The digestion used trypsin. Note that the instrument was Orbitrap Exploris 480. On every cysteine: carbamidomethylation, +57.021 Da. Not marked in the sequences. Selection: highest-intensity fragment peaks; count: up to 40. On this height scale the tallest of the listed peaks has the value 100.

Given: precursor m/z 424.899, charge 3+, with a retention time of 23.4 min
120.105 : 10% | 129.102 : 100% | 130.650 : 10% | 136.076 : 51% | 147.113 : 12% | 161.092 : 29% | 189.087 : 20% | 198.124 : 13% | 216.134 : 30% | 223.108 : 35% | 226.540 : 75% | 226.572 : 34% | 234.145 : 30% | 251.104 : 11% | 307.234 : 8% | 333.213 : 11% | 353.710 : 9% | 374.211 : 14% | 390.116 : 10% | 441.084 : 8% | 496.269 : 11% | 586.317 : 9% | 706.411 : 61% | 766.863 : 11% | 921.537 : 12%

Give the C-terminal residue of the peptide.
It is lysine (K).

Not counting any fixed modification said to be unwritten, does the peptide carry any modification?
None to report.

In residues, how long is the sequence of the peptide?
The peptide has 11 residues.

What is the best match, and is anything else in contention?
TSYSKPLYVSK
Assignment confidence: secure, 99%
Other possibilities: none in contention

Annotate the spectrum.
129.102: y1-H2O+ | 136.076: Imm-Y | 147.113: y1+ | 161.092: a2+ | 189.087: b2+ | 216.134: y2-H2O+ | 223.108: int(SY-CO) | 234.145: y2+ | 251.104: int(SY) | 333.213: y3+ | 353.710: y6++ | 496.269: y4+ | 586.317: y10++ | 706.411: y6+ | 921.537: y8+

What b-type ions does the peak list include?
b2.

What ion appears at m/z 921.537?
The identity of the m/z 921.537 peak is y8+: the last 8 residues (SKPLYVSK), charge 1+.

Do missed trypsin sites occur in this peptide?
None present.